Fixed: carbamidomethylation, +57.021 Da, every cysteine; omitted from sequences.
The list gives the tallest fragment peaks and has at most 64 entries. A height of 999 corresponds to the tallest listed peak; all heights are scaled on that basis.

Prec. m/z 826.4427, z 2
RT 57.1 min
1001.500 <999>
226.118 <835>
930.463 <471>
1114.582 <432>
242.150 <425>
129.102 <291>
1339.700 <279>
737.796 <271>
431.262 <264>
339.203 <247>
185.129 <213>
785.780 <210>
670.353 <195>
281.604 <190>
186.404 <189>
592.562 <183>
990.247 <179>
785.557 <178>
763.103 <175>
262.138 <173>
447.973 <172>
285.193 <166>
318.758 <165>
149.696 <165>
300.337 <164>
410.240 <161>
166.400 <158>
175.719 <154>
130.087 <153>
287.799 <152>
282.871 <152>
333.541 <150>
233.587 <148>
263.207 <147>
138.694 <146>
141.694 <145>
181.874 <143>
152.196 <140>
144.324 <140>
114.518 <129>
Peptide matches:
- ALGAPQIAGGAAQDGGGIK (probable)
Elemental formula: C70H118N22O24
Intensity explained: 53%
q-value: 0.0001
Ion assignments: {"y5": 431.262, "y11": 930.463, "y12 +A": 1001.500, "y13 +I": 1114.582, "y15 +PQ": 1339.700, "y15++": 670.353, "b2 +AL": 185.129, "b3 +G": 242.150, "b5 +AP": 410.240, "y1-H2O": 129.102, "y1-NH3": 130.087, "internal GAP": 226.118, "internal PQI": 339.203}

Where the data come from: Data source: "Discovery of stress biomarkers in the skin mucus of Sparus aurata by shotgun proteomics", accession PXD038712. Species sampled: Sparus aurata. Sample details: material: skin mucus; treatment: hypoxia. Peptides were produced with trypsin as the protease. Measured on Q Exactive.